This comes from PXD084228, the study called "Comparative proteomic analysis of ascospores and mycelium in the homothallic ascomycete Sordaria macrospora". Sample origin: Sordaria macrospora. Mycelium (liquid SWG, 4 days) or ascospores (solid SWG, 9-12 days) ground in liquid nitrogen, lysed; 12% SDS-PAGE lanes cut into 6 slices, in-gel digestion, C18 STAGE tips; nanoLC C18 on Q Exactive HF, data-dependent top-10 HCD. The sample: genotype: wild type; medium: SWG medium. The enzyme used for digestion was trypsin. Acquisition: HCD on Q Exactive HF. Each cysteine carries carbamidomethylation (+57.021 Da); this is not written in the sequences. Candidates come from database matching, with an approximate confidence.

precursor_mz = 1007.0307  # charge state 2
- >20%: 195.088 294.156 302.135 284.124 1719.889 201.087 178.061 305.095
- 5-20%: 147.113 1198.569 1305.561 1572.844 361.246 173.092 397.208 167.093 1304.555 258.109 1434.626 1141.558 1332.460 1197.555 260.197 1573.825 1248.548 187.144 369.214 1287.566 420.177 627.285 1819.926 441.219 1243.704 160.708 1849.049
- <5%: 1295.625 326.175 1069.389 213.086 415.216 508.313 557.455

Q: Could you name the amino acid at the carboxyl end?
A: Lysine, symbol K.

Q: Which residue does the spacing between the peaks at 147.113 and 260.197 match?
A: The match is leucine or isoleucine (L/I): gap 113.084, residue mass 113.084.

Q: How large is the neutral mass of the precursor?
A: 2012.047 Da; that is (m/z − 1.00728) times 2.

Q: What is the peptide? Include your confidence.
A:
- GHVFGEEQRPGTPLFTIK - 0.99

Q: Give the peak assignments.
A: 195.088 [b2]; 294.156 [b3]; 1719.889 [y15]; 147.113 [y1]; 1572.844 [y14]; 361.246 [y3]; 167.093 [a2]; 258.109 [EQ internal]; 260.197 [y2]; 369.214 [GTPL internal]; 627.285 [b6]; 441.219 [b4]; 1295.625 [b12]; 508.313 [y4]

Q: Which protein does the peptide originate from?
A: Elongation factor 2 (SMACR_00852, A0A8S9A7J5), residues 753 to 770.

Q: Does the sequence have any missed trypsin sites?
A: Count: 0.

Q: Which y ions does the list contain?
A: y1, y2, y3, y4, y14 and y15.